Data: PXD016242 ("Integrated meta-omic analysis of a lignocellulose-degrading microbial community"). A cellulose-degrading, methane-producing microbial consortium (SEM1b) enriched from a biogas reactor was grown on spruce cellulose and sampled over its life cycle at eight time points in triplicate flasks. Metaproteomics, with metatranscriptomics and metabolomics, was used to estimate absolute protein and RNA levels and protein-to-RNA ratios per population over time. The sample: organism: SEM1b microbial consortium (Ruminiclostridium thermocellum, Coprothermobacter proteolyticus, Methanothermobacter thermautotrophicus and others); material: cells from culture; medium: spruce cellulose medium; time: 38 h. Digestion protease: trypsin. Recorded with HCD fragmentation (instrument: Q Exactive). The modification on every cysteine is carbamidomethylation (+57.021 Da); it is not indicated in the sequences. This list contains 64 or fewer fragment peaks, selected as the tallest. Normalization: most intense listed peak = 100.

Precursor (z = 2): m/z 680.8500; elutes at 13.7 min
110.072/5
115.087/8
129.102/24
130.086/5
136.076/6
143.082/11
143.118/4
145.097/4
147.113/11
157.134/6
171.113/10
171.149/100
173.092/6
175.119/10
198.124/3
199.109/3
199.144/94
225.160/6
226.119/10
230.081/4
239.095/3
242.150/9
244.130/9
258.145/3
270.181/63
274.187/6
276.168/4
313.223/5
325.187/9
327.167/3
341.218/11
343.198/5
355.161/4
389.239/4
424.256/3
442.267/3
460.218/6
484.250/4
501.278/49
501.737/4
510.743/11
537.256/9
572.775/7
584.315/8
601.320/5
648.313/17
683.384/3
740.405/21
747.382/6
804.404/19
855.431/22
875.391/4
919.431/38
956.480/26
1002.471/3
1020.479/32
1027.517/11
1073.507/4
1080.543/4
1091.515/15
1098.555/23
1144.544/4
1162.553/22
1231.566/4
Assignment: VVAATDGVM(ox)PQTR
Estimated probability: 99%
Formula: C56H97N17O20S | Matched intensity: 86% | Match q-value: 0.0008 | From protein: Elongation factor Tu (tuf, B5Y989) | Protein's organism: Coprothermobacter proteolyticus | Neutral mass: 1359.685 Da | Stretches of unproven order: P10-Q11
Assignments: 175.12 [y1+], 276.17 [y2+], 501.28 [y4+], 648.31 [y5+], 747.38 [y6+], 804.40 [y7+], 919.43 [y8+], 460.22 [y8++], 1020.48 [y9+], 510.74 [y9++], 1091.52 [y10+], 1162.55 [y11+], 199.14 [b2+], 270.18 [b3+], 341.22 [b4+], 442.27 [b5+], 484.25 [y4-NH3+], 584.32 [y5-CH4SO+], 683.38 [y6-CH4SO+], 740.41 [y7-CH4SO+], 855.43 [y8-CH4SO+], 956.48 [y9-CH4SO+], 1002.47 [y9-H2O+], 501.74 [y9-H2O++], 1027.52 [y10-CH4SO+], 1073.51 [y10-H2O+], 537.26 [y10-H2O++], 1098.56 [y11-CH4SO+], 1144.54 [y11-H2O+], 572.78 [y11-H2O++], 424.26 [b5-H2O+], 171.15 [a2+], 313.22 [a4+], 115.09 [internal AA-CO], 143.08 [internal AA], 143.12 [internal VA-CO], 145.10 [internal AT-CO], 171.11 [internal VA], 173.09 [internal AT], 198.12 [internal PQ-CO], 226.12 [internal PQ], 242.15 [internal VAA], 244.13 [internal AAT], 327.17 [internal PQT], 343.20 [internal VAAT]